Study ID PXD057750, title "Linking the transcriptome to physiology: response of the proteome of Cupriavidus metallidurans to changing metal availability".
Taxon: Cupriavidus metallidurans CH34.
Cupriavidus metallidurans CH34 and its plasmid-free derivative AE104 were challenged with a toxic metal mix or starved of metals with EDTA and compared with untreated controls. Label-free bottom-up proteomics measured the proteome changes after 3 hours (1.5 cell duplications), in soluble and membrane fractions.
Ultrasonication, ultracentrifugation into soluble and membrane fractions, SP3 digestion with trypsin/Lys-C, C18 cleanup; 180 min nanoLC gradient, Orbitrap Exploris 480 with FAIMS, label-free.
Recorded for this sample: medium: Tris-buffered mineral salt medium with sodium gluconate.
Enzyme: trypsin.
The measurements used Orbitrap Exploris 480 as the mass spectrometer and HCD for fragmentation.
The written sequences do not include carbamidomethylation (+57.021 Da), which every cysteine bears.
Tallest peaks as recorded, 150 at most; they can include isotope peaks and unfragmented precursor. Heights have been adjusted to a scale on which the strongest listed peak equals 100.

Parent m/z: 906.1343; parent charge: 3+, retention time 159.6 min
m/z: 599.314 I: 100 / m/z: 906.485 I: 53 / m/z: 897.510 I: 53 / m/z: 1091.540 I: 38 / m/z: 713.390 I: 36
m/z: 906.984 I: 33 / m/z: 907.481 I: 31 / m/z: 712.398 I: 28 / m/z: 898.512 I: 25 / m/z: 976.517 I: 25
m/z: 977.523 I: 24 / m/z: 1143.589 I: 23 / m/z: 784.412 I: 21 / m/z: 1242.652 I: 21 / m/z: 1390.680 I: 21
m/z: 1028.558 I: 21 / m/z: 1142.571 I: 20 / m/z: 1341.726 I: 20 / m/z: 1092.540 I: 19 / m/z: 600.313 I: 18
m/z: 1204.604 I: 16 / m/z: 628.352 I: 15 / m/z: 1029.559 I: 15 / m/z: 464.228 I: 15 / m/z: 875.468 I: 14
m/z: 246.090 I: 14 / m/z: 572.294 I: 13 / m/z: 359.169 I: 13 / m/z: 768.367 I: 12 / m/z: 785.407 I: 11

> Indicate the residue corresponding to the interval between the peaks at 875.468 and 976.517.
The observed gap, 101.049, agrees with the residue mass of threonine (T), 101.048.

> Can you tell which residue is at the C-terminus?
R = arginine.

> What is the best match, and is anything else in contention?
1. KGELGEVAIMNLADALDTYIPTPER - 0.99

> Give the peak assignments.
599.314 y5, 712.398 y6 +I, 875.468 y7 +Y, 976.517 y8 +T, 1091.540 y9 +D, 1204.604 y10 +L, 1390.680 y12 +DA, 713.390 b7, 784.412 b8 +A, 897.510 b9 +I, 1028.558 b10 +M, 1142.571 b11 +N, 628.352 b12++ +L, 246.090 MN internal, 600.313 y5 13C, 898.512 b9 13C, 977.523 y8 13C, 1029.559 b10 13C, 1092.540 y9 13C

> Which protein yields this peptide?
Elongation factor Tu (tuf1, Q1LI13), residues 183 to 207.

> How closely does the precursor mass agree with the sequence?
The mass error is +0.8 ppm, as the calculated m/z is 906.1336.

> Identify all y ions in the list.
y5, y6, y7, y8, y9, y10 and y12.